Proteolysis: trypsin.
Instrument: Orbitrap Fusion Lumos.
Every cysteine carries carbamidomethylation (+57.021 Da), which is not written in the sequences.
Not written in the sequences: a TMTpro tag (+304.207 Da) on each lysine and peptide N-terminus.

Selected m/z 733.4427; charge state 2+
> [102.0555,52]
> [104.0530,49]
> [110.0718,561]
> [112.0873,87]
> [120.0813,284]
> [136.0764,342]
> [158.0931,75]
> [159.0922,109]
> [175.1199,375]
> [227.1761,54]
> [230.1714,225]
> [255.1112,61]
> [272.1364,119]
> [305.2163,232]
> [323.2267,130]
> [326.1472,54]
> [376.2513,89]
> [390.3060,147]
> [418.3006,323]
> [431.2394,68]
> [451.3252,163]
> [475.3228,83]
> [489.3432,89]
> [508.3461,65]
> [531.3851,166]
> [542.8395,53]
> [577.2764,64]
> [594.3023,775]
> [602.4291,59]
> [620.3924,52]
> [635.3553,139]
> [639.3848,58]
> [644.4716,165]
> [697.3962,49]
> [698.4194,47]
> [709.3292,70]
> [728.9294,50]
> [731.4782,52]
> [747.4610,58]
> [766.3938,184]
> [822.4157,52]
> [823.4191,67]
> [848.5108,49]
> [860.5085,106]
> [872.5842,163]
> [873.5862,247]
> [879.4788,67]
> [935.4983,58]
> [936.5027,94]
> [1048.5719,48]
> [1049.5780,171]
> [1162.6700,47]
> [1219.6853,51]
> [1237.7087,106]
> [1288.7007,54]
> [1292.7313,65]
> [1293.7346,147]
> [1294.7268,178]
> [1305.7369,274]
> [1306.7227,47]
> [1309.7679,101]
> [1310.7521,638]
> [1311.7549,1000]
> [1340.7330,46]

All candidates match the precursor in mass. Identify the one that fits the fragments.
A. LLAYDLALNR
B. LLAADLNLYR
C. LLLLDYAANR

C, i.e. LLLLDYAANR. Matching b and y ions: 6 for A, 6 for B and 10 for C.

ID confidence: 99%
Fragment assignments: 112.0873: imm R-17, 136.0764: imm Y, 158.0931: y1-17, 175.1199: y1, 272.1364: y2-17, 305.2163: cleaved tag, 390.3060: a1, 418.3006: b1, 431.2394: y4, 531.3851: b2, 577.2764: y5-17, 594.3023: y5, 644.4716: b3, 709.3292: y6, 822.4157: y7, 872.5842: b5, 935.4983: y8